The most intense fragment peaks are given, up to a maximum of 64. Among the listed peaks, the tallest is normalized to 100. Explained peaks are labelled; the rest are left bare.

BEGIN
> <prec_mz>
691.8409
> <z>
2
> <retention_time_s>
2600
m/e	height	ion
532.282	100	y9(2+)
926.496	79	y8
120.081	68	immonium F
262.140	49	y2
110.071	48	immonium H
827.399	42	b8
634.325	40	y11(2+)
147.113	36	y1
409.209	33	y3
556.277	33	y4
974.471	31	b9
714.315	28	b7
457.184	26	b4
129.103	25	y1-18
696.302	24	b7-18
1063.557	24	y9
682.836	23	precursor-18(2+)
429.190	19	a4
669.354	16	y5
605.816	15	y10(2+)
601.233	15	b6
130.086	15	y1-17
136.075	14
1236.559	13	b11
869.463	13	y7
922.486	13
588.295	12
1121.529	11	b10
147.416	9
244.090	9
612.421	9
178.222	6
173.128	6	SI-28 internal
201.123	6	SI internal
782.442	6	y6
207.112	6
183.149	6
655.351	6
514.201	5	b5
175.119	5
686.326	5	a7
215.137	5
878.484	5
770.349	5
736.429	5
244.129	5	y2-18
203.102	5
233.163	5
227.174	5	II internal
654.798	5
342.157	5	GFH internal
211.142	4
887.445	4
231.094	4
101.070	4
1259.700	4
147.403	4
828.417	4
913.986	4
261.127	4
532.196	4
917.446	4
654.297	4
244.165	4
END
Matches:
1) DGFHGSIIFFDK - high, 99%
Molecular formula: C66H91N15O18 | Calculated mass: 1381.6667 Da | Mass error: +0.4 ppm | Bond coverage: 11 of 11 | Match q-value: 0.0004 | Residues whose order the peaks leave open: none

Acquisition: The sample: run type: standard; material: synthetic tryptic peptide pool. Measured on Orbitrap Fusion ETD (HCD). No biological sample was used; the peptides were synthesised.